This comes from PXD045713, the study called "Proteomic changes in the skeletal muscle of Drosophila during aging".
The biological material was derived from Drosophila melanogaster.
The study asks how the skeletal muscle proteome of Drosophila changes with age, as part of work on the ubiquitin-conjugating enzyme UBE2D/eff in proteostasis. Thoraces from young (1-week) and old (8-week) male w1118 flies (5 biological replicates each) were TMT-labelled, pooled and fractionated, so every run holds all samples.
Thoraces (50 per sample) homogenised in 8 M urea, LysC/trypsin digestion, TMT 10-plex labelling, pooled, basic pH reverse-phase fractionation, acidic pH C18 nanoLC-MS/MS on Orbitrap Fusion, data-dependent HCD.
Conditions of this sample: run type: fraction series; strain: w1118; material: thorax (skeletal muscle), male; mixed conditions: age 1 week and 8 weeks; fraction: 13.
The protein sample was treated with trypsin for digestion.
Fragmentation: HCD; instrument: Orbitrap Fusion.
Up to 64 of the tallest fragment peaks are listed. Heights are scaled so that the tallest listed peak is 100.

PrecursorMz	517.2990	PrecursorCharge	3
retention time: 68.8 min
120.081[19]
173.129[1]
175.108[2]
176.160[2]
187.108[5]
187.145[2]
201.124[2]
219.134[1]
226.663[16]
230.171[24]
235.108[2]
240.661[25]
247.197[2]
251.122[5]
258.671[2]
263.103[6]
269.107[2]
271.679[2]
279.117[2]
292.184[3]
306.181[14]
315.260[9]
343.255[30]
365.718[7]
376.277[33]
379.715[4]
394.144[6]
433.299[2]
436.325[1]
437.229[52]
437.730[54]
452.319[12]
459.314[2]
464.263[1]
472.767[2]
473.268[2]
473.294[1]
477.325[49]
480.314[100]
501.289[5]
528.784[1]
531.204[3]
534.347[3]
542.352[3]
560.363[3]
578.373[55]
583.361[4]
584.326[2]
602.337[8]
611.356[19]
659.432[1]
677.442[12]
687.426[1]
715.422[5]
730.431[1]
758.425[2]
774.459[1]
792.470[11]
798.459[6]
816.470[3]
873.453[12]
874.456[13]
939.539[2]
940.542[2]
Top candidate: (+229.16)-LHMFDVTTK(+229.16)
Match confidence: 0.99
Modified residues: a TMT 6/10/11-plex tag on the N-terminus and a TMT 6/10/11-plex tag on K9 | Bond coverage: 8 of 8 | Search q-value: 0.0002 | Protein: Nitrilase and fragile histidine triad fusion protein NitFhit (NitFhit, O76464) | Residues: 143-151 | Observed mass: 1548.875 Da
Peak assignments: 376.277: y1; 477.325: y2; 578.373: y3; 677.442: y4; 792.470: y5; 939.539: y6; 343.255: b1; 480.314: b2; 240.661: b2(2+); 611.356: b3; 306.181: b3(2+); 758.425: b4; 379.715: b4(2+); 873.453: b5; 437.229: b5(2+); 459.314: y2-18; 560.363: y3-18; 659.432: y4-18; 774.459: y5-18; 315.260: a1; 452.319: a2; 583.361: a3; 730.431: a4; 173.129: int(VT-28); 201.124: int(VT); 235.108: int(FD-28); 251.122: int(MF-28); 263.103: int(FD); 269.107: int(HM); 279.117: int(MF); 394.144: int(MFD); 531.204: int(HMFD); 120.081: immonium F; 230.171: intact tag; 437.730: b5(2+) iso1; 874.456: b5 iso1; 940.542: y6 iso1